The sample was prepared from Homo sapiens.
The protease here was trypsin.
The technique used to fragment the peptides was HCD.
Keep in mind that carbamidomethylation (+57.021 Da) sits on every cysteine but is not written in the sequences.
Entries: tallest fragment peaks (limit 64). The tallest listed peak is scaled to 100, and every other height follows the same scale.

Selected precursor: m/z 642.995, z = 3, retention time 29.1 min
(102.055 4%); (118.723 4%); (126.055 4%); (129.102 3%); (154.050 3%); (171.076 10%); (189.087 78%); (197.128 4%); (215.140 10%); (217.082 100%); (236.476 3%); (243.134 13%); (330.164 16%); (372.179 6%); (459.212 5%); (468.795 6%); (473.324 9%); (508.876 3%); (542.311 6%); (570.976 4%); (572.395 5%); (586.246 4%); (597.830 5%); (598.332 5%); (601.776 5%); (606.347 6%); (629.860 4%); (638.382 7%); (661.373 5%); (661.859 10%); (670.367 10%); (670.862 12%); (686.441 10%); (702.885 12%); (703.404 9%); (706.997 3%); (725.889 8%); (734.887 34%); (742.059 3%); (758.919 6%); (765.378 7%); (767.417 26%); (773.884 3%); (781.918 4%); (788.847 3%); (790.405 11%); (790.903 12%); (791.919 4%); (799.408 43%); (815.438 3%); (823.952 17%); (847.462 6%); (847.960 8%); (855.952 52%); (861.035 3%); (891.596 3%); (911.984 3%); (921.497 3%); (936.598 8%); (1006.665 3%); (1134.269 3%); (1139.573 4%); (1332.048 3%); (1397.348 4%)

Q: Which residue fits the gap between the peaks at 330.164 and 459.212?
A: Here the gap is 129.048, a match for glutamate (E) with its residue mass of 129.043.

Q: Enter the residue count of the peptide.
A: Residue count: 16.

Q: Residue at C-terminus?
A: K = lysine.

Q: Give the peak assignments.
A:
- 102.055: Imm-E
- 129.102: y1-H2O
- 189.087: a2
- 215.140: int. EL-CO
- 217.082: b2
- 243.134: int. EL
- 330.164: b3
- 372.179: int. ELE
- 459.212: b4
- 468.795: y8²⁺
- 473.324: y4
- 542.311: y9²⁺
- 570.976: y14³⁺
- 572.395: y5
- 597.830: y10-NH3²⁺
- 598.332: y10-NH3²⁺ iso1
- 606.347: y10²⁺
- 661.859: y11-NH3²⁺
- 670.367: y11²⁺
- 686.441: y6
- 725.889: y12-H2O²⁺
- 734.887: y12²⁺
- 767.417: y13-CH4SO²⁺
- 790.405: y13-H2O²⁺
- 790.903: y13-NH3²⁺
- 799.408: y13²⁺
- 823.952: y14-CH4SO²⁺
- 855.952: y14²⁺

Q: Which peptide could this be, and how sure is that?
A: SELEEQQM(+15.99)HLNVGLRK [99%]